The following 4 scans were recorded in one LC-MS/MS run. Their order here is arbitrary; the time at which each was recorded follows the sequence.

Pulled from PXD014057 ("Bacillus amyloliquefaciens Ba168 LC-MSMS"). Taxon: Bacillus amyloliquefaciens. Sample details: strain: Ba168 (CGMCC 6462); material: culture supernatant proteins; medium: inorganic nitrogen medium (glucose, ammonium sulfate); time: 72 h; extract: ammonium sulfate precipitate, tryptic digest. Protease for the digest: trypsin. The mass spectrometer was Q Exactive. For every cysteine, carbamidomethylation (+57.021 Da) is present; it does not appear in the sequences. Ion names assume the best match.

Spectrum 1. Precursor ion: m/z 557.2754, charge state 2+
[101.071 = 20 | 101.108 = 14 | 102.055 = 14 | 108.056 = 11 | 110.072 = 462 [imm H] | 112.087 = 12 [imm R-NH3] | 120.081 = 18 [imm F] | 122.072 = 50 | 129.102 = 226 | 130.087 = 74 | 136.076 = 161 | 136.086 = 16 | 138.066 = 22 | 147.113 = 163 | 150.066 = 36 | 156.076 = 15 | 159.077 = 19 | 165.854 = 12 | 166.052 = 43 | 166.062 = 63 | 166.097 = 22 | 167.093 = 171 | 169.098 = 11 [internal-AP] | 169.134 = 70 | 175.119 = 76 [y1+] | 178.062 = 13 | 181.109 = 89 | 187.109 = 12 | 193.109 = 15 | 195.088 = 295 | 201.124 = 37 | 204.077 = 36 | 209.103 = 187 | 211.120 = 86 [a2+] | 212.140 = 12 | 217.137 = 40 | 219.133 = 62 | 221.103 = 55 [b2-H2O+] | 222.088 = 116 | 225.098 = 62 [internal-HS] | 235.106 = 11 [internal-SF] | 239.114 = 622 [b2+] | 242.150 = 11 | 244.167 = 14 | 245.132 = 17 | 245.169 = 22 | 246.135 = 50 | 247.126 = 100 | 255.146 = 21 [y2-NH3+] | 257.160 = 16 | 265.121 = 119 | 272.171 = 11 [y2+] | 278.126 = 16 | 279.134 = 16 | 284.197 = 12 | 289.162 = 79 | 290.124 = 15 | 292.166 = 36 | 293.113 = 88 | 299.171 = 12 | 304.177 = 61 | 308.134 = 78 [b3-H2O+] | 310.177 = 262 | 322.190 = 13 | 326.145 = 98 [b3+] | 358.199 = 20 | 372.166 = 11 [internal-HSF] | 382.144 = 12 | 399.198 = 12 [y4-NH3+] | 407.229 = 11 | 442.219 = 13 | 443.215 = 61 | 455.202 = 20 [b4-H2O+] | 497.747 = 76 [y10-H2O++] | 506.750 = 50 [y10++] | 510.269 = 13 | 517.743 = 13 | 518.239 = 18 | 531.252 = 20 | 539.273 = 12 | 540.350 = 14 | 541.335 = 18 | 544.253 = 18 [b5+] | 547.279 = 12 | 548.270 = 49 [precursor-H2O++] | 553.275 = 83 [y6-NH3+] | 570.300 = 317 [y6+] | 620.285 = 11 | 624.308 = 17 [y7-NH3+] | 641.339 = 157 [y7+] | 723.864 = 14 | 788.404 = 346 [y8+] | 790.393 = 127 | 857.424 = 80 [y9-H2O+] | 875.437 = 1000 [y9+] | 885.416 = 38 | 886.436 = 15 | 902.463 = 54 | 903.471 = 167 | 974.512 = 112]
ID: THSFAPGSGPR [almost certain, 99%]
RT: 19.0 min

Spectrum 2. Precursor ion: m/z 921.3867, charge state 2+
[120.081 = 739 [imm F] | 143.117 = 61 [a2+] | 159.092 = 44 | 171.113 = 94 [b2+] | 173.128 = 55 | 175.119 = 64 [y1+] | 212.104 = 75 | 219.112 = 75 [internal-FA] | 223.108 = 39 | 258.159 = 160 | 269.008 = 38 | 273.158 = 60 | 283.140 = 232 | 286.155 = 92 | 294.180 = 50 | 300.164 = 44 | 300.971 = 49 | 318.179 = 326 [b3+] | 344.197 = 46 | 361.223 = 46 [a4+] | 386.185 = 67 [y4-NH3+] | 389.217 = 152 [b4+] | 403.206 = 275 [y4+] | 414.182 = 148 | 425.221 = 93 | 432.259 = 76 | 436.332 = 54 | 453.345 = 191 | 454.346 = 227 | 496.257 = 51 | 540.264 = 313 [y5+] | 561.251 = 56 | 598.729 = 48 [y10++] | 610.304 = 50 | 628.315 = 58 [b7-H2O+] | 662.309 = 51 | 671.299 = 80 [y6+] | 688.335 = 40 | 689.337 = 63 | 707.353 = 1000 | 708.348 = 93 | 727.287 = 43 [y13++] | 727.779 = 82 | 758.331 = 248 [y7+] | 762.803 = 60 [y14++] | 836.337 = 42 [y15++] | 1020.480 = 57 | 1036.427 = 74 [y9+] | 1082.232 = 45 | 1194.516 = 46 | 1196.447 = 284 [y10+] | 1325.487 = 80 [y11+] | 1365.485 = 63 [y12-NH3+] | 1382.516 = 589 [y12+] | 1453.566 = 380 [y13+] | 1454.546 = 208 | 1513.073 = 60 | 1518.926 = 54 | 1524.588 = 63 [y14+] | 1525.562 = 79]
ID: GLFAAGECDYSMHGGNR [almost certain, 99%]
RT: 46.7 min

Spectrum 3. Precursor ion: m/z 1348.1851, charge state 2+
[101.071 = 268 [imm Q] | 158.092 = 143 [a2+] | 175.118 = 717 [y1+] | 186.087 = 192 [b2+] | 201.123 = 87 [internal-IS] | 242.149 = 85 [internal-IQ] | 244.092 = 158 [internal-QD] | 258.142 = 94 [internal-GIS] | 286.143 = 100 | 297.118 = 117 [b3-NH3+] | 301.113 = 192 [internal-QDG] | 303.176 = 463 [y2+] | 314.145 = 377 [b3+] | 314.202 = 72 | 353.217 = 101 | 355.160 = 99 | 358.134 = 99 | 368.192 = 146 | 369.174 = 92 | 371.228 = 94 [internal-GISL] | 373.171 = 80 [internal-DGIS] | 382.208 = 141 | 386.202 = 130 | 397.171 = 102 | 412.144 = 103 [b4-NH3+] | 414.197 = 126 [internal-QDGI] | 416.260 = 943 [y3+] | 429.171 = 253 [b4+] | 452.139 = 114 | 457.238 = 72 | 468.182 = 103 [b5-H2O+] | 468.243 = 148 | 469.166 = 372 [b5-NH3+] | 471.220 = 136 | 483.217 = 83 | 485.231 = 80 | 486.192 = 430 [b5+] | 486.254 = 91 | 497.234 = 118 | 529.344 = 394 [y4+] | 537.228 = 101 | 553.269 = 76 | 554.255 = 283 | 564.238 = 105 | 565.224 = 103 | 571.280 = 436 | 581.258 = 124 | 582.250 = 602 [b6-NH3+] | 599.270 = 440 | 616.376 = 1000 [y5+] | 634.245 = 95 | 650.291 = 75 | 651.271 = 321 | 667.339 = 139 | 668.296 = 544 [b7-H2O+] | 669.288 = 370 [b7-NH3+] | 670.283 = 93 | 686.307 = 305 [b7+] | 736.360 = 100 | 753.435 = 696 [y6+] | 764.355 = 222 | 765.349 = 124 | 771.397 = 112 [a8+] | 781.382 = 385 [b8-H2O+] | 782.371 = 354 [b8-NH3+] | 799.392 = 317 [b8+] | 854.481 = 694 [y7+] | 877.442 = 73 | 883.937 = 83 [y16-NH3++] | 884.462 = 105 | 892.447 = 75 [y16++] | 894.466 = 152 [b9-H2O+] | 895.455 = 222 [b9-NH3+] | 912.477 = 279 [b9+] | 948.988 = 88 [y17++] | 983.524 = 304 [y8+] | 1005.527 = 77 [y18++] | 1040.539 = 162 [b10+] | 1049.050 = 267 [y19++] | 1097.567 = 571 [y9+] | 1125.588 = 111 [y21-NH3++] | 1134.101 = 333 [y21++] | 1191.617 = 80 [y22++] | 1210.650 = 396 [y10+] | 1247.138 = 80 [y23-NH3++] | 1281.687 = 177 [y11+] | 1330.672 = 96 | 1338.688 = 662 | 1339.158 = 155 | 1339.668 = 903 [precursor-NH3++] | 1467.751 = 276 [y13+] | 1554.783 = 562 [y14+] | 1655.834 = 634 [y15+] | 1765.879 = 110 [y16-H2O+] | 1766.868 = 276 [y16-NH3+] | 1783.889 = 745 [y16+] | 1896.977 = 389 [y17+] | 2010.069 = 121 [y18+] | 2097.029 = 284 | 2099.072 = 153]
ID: NAQDGISLIQTSEGALNETHSILQR [almost certain, 99%]
RT: 55.0 min

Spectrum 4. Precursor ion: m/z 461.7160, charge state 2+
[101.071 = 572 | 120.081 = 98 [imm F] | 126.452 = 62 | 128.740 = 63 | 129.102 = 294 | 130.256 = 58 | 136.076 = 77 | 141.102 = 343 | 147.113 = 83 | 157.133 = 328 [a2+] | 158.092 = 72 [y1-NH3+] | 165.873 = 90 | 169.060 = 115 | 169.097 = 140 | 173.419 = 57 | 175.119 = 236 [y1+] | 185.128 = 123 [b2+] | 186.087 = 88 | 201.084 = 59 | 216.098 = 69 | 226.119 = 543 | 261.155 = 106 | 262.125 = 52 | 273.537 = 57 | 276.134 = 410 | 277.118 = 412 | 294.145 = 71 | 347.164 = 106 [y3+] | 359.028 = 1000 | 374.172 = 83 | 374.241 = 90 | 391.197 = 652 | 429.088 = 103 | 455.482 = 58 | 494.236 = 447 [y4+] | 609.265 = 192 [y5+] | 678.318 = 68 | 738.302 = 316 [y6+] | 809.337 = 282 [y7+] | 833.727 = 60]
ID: LAEDFGDR [almost certain, 99%]
RT: 29.3 min